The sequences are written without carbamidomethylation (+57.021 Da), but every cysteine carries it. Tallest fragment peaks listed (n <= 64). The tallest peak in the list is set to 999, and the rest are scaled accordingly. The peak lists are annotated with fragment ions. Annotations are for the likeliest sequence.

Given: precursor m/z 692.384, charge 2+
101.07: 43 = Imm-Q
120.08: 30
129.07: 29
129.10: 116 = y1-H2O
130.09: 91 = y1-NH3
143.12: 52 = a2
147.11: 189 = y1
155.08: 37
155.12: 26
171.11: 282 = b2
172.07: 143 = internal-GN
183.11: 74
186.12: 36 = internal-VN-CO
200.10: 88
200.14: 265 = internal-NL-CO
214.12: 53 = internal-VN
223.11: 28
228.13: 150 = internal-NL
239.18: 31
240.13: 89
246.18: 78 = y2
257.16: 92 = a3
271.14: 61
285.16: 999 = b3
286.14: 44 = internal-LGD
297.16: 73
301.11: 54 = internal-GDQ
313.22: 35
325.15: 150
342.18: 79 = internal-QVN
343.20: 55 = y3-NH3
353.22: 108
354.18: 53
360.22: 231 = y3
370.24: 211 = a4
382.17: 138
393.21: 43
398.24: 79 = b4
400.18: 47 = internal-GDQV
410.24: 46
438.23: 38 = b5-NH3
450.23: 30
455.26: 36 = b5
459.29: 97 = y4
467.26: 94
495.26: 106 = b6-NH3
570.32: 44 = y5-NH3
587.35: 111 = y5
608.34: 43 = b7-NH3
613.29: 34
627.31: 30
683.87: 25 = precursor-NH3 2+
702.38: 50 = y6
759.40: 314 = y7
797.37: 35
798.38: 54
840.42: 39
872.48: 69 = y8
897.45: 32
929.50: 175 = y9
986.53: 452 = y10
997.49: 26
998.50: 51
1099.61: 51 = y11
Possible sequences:
  IGNLGGLGDQVNVK, probability 99%
Theoretical neutral mass: 1382.7518 Da | Cleavages seen: 12 of 13 | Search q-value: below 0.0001 | Organism: Aliivibrio salmonicida | Observed mass: 1382.753 Da
Likely also present: GAAALTVSETTFGR (2+, m/z 690.86): b2 129.07, b3 200.10, b4 271.14, y7 797.37, y9 997.49

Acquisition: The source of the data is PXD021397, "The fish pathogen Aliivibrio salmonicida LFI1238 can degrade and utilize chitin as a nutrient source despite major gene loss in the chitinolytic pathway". Sample organism: Aliivibrio salmonicida LFI1238. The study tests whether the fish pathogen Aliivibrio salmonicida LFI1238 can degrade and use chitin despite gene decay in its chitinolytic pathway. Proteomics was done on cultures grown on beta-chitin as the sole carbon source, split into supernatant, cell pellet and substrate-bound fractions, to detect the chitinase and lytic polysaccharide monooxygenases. The sample: strain: LFI1238; medium: minimal medium with 1% beta-chitin as sole carbon source; time: mid-exponential phase. The peptides come from proteins digested with trypsin. The instrument was Q Exactive, and the fragmentation method was HCD.